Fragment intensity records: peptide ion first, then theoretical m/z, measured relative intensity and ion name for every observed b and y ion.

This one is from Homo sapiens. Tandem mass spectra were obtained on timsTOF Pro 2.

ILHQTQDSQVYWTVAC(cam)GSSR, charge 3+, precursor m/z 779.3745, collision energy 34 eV
{406.204, 42} = y4+; {492.293, 33} = b4+; {512.237, 95} = y9++; {566.235, 53} = y5+
{575.796, 100} = b10++; {593.769, 73} = y10++; {637.272, 37} = y6+; {657.328, 84} = b11++
{736.341, 69} = y7+; {750.367, 63} = b12++; {800.891, 51} = b13++; {837.388, 30} = y8+
{1023.468, 33} = y9+; {1051.517, 24} = b9+; {1150.585, 49} = b10+; {1186.531, 26} = y10+
{1313.648, 73} = b11+

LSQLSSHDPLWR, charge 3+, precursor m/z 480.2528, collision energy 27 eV
{412.214, 44} = y6++; {474.282, 22} = y3+; {499.246, 50} = y8++; {555.788, 48} = y9++
{571.335, 69} = y4+; {619.817, 54} = y10++; {663.333, 100} = y11++; {686.362, 32} = y5+
{823.421, 38} = y6+; {910.453, 34} = y7+; {997.485, 50} = y8+; {1110.569, 30} = y9+

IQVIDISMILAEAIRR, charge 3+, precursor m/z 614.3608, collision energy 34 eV
{242.150, 19} = b2+; {331.220, 20} = y2+; {341.218, 12} = b3+; {515.341, 11} = y4+
{569.329, 14} = b5+; {580.334, 25} = y10++; {636.876, 67} = y11++; {694.390, 41} = y12++
{715.421, 16} = y6+; {750.932, 42} = y13++; {800.466, 100} = y14++; {828.505, 14} = y7+
{864.495, 23} = y15++; {1072.630, 9} = y9+; {1159.662, 13} = y10+

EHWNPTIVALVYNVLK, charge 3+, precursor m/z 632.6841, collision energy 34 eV
{260.197, 47} = y2+; {267.109, 5} = b2+; {359.265, 70} = y3+; {383.169, 56} = b6++
{439.711, 42} = b7++; {453.188, 45} = b3+; {473.308, 40} = y4+; {524.764, 44} = b9++
{567.231, 93} = b4+; {581.306, 58} = b10++; {630.840, 12} = b11++; {636.372, 100} = y5+
{664.284, 31} = b5+; {735.440, 42} = y6+; {765.331, 35} = b6+; {848.524, 50} = y7+
{878.416, 100} = b7+; {919.561, 63} = y8+; {977.484, 27} = b8+; {1018.630, 35} = y9+
{1048.521, 33} = b9+; {1131.714, 22} = y10+; {1161.605, 16} = b10+; {1423.737, 5} = b12+